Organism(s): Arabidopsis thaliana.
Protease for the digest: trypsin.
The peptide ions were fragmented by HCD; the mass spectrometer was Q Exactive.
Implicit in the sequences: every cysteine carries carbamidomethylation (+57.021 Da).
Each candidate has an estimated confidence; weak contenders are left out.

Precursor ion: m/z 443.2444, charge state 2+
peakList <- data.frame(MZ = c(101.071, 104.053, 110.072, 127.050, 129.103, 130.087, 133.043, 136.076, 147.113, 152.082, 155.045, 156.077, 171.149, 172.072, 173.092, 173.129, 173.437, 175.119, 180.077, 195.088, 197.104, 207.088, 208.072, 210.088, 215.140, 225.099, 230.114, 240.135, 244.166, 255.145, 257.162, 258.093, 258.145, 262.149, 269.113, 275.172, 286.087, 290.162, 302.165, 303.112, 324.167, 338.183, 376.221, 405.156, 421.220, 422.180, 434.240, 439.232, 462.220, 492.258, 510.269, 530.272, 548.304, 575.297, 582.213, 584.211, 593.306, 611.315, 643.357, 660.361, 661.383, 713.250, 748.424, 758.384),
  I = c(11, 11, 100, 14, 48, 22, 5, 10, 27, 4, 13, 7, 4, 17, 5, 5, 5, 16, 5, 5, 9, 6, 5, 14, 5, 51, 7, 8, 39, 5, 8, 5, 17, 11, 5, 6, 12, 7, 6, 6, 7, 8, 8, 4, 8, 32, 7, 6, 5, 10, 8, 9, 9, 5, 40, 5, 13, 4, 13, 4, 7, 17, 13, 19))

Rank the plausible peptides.
HSITATQK, probability 99%

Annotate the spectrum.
[(101.07, "Q immonium"), (110.07, "H immonium"), (129.10, "y1-H2O+"), (130.09, "y1-NH3+"), (147.11, "y1+"), (173.09, "int. TA"), (197.10, "a2+"), (207.09, "b2-H2O+"), (215.14, "int. IT"), (225.10, "b2+"), (230.11, "int. TQ"), (257.16, "y2-H2O+"), (258.15, "y2-NH3+"), (275.17, "y2+"), (338.18, "b3+"), (376.22, "y3+"), (421.22, "b4-H2O+"), (434.24, "parent-H2O++"), (439.23, "b4+"), (492.26, "b5-H2O+"), (510.27, "b5+"), (548.30, "y5+"), (593.31, "b6-H2O+"), (611.32, "b6+"), (661.38, "y6+"), (748.42, "y7+")]

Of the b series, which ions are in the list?
b2, b3, b4, b5 and b6.